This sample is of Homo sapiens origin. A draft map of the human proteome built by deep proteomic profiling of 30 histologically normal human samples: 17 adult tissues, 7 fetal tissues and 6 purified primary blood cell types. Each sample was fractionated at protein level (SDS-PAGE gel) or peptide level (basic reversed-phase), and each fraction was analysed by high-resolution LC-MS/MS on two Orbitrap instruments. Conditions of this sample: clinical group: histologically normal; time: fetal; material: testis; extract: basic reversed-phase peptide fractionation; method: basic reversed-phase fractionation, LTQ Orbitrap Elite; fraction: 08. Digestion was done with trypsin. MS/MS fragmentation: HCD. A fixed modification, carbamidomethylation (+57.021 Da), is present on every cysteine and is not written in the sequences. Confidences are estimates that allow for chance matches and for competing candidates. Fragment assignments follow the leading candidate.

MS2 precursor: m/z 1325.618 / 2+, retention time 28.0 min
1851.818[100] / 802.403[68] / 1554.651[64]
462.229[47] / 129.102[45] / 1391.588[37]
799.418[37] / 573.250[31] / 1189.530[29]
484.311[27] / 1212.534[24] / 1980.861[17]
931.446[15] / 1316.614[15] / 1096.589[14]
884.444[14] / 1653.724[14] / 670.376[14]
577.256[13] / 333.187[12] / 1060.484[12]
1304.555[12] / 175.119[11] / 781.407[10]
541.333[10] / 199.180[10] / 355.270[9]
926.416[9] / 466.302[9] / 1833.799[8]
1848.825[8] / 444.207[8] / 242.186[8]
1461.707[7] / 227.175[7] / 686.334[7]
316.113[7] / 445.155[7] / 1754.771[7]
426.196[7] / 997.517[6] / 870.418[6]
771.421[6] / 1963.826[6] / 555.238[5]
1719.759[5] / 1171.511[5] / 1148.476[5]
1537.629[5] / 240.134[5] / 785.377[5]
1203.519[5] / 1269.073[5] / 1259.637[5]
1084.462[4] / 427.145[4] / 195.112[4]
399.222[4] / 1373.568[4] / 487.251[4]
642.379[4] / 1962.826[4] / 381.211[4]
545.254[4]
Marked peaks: 175.119: y1, 333.187: y3, 462.229: y4, 577.256: y5, 802.403: y7, 931.446: y8, 1060.484: y9, 1189.530: y10, 1304.555: y11, 1391.588: y12, 1554.651: y13, 1653.724: y14, 1754.771: y15, 1851.818: y16, 926.416: y16²⁺, 1980.861: y17, 1212.534: y21²⁺, 1269.073: y22²⁺, 227.175: b2, 355.270: b3, 484.311: b4, 541.333: b5, 670.376: b6, 799.418: b7, 997.517: b9, 1096.589: b10, 1259.637: b11, 1461.707: b13, 1848.825: b16, 785.377: y7-NH3, 1171.511: y10-H2O, 1373.568: y12-H2O, 1537.629: y13-NH3, 1833.799: y16-H2O, 1963.826: y17-NH3, 1203.519: y21-H2O²⁺, 466.302: b4-H2O, 781.407: b7-H2O, 199.180: a2, 642.379: a6, 771.421: a7, 1316.614: precursor-H2O²⁺, 242.186: internal LK, 316.113: internal EGE, 444.207: internal KEGE, 445.155: internal EGEE
Top hit: LLKEGEEPTVYSDEEEPKDESAR (almost certain)
Molecular formula: C112H176N28O46; Share of listed intensity explained: 82%; Bonds covered: 20 of 22; From protein: Membrane-associated progesterone receptor component 1 (PGRMC1, O00264); Position in protein: 170-192; Taxon: Homo sapiens; Residues the ladder does not order: P17-K18, S21-A22